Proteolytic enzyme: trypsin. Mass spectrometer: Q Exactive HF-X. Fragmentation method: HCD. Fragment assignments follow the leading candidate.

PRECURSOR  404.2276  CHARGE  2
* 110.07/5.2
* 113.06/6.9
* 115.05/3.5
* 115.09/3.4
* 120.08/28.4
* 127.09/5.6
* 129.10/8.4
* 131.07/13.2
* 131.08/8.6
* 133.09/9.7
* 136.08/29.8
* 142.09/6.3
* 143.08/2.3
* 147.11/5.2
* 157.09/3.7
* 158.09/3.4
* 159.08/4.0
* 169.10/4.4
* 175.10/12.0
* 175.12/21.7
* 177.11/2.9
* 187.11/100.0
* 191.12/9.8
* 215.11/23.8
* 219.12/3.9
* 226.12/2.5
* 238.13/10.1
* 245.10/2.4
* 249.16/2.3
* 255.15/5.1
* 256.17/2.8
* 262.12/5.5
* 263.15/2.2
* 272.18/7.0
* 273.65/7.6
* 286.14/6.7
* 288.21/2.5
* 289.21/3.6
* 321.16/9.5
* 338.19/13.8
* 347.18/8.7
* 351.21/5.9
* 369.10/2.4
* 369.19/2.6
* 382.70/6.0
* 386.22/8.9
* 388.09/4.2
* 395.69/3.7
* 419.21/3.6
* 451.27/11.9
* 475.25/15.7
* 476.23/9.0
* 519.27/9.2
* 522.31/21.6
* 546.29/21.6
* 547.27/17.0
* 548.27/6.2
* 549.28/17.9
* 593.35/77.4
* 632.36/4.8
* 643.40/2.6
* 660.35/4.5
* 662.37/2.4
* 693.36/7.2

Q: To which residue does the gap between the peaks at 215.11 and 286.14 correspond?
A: Peak-to-peak difference 71.03; matches alanine (A), residue mass 71.04.

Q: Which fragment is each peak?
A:
- y1 +R, 175.12
- y2 +Y, 338.19
- y3 +I, 451.27
- y4 +A, 522.31
- y5 +A, 593.35
- b2 +DV, 215.11
- b3 +A, 286.14
- y1-NH3, 158.09
- y2-NH3, 321.16
- a2, 187.11
- internal-AA-CO, 115.09
- internal-AA, 143.08
- imm. Y, 136.08

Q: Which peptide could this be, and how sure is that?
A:
- DVAAIYR: 0.99

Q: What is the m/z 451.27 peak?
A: The annotation at m/z 451.27 is y3, which stands for the last 3 residues (IYR), charge 1+.

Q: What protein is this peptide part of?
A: DNA ligase (ligA, A0AB35G0Y7, Leuconostoc gelidum), residues 476 to 482 (not unique: other genes encoding it, 1).